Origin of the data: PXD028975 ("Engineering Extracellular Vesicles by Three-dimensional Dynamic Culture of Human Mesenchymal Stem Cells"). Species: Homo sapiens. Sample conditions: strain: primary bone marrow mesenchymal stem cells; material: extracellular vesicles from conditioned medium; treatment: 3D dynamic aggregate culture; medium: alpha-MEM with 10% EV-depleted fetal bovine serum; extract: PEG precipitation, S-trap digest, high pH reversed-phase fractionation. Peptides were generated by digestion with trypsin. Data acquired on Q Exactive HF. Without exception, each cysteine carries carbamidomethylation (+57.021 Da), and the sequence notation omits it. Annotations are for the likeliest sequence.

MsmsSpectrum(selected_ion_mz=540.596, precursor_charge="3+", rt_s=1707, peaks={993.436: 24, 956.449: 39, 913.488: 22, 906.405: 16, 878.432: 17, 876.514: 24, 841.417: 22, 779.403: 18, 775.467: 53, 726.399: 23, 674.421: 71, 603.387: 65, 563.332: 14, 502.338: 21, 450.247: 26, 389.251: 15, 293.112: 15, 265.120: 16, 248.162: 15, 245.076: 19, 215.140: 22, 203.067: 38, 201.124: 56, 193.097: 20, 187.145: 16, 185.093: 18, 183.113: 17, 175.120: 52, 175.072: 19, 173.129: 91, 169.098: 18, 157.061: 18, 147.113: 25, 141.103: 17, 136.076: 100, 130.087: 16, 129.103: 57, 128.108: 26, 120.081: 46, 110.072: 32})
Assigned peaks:
175.120,y1 +R
450.247,y3 +FQ
563.332,y4 +L
726.399,y5 +Y
841.417,y6 +D
956.449,y7 +D
201.124,b2 +VT
183.113,b2-H2O
173.129,a2
120.081,Imm-F
136.076,Imm-Y
Shortlist: {"VTGYDKDDYLFQR": "secure"}
Modifications: none | Matched intensity: 39% | Protein match: Hemicentin-1 (HMCN1, Q96RW7) | Protein positions: 405-417 | Species: Homo sapiens | Order not shown by the fragments: V1-T2, G3-K6, F11-Q12